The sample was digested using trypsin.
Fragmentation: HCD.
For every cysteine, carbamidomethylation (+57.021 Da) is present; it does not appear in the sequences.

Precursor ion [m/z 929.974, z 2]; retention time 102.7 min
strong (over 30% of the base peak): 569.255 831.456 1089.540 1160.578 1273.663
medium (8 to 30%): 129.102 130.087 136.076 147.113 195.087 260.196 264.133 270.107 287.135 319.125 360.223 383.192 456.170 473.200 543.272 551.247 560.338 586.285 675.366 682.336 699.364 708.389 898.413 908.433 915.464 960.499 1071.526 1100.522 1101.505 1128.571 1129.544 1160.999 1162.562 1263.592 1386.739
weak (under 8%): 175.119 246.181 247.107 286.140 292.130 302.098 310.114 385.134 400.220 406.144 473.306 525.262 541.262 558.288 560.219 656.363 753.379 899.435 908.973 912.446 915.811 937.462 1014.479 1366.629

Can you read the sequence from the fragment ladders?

From precursor m/z 929.974 and charge 2+, the neutral mass comes to 1857.933 Da.

y-ion series, C-terminus onward, starting at 19.018 (water plus a proton):
y1 147.113: +128.095 = K
y2 246.181: +99.068 = V
y3 360.223: +114.042 = N
y4 473.306: +113.083 = L/I
y5 560.338: +87.032 = S
y6 675.366: +115.028 = D
y? 831.456: +156.090 = a gap (could be R, or G + V, in either order)
y? 960.499: +129.043 = E
y? 1089.540: +129.041 = E
y? 1160.578: +71.038 = A
y? 1273.663: +113.085 = L/I
y? 1386.739: +113.076 = L/I
Remaining mass between the last y ion and MH+: 472.20 = a gap of unknown composition

b series (read from the N-terminus; start 1.007, a proton):
b? 473.200: +472.193 = a gap of unknown composition
b? 586.285: +113.085 = L/I
b? 699.364: +113.079 = L/I
b? 899.435: +200.071 = a gap (could be A + E, in either order)

So far the sequence reads <472.193>LLAEE<156.090>DSLNVK, with masses in place of the unread parts. Each L may be isoleucine.

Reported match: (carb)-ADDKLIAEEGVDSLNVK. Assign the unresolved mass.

(carb)-ADDK accounts for the 472.193 gap (calc. 472.192).
GV accounts for the 156.090 gap (calc. 156.090).
Total: 1857.932 Da calculated, 1857.933 Da from the precursor.

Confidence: very likely, 95%
Marked peaks: 129.102 = y1-18, 130.087 = y1-17, 147.113 = y1, 246.181 = y2, 286.140 = int. EGV, 360.223 = y3, 456.170 = b4-17, 473.200 = b4, 473.306 = y4, 558.288 = a5, 560.338 = y5, 569.255 = b5-17, 586.285 = b5, 675.366 = y6, 682.336 = b6-17, 699.364 = b6, 753.379 = b7-17, 831.456 = y8, 899.435 = b8, 960.499 = y9, 1071.526 = y10-18, 1089.540 = y10, 1160.578 = y11, 1273.663 = y12, 1386.739 = y13